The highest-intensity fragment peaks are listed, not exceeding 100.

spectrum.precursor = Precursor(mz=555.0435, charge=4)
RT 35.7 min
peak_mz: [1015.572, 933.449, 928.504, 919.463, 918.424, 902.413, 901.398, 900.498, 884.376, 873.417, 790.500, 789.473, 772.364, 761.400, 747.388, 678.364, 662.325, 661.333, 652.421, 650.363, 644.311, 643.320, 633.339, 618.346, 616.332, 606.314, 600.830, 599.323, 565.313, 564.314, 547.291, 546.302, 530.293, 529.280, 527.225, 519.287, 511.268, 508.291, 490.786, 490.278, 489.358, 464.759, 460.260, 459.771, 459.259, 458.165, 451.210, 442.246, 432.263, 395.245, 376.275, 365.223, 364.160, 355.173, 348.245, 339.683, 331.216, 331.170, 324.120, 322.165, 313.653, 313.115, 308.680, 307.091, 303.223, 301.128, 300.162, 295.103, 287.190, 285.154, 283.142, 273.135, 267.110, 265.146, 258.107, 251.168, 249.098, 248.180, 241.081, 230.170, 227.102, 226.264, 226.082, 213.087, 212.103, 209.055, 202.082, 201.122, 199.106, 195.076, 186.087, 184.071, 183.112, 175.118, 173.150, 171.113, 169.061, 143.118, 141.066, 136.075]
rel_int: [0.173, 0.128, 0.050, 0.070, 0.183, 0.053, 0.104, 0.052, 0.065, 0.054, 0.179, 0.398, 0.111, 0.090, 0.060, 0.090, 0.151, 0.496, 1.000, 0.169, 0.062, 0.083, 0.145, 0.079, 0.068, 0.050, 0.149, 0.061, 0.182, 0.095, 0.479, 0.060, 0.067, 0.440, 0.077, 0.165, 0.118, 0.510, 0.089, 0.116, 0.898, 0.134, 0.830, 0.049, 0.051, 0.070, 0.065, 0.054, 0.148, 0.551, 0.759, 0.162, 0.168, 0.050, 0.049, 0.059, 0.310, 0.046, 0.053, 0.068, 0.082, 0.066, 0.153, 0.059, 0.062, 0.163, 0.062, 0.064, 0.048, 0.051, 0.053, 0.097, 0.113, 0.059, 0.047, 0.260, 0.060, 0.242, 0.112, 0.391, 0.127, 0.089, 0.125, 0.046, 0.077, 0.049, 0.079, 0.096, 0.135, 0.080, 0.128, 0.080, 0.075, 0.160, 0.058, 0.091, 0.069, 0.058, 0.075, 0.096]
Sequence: [+229.1629]-TESNQEVANPEHYIK[+229.1629] [99%]
Chemical formula: C91[13C]8H155N23[15N]2O32; Monoisotopic mass: 2216.1479 Da; Precursor mass error: -1.4 ppm; Bonds covered: 12 of 14; From protein: Eukaryotic translation initiation factor 4E (EIF4E, P06730); Order not fixed by the main ion series: Q5-E6, P10-E11
What each peak is: {"136.08": "imm Y", "143.12": "int VA-CO", "171.11": "int VA", "184.07": "int SN-H2O", "186.09": "int AN", "199.11": "int PE-CO", "202.08": "int SN", "212.10": "int NP", "227.10": "int PE", "230.17": "cleaved tag", "249.10": "int EH-H2O", "258.11": "int QE", "267.11": "int EH", "273.14": "int HY-CO", "285.15": "int VAN", "301.13": "int HY", "303.22": "a1", "331.22": "b1", "364.16": "int PEH", "376.28": "y1", "395.25": "y4^2+", "432.26": "a2", "442.25": "b2-H2O", "460.26": "b2", "489.36": "y2", "508.29": "y6^2+", "527.23": "int PEHY", "529.28": "b3-H2O", "547.29": "b3", "565.31": "y7^2+", "600.83": "y8^2+", "633.34": "a4", "643.32": "b4-H2O", "644.31": "b4-NH3", "650.36": "y9^2+", "652.42": "y3", "661.33": "b4", "772.36": "b5-NH3", "789.47": "y4", "901.40": "b6-NH3", "918.42": "b6", "1015.57": "y6"}

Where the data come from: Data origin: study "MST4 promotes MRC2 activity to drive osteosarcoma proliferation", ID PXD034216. organism=Homo sapiens. Experimental condition: strain: SaOS-2; material: osteosarcoma cells; tmt mix: MST4 overexpression and empty vector control, three replicates each. Peptides were produced with trypsin as the protease. Instrument: Orbitrap Fusion (fragmentation by HCD).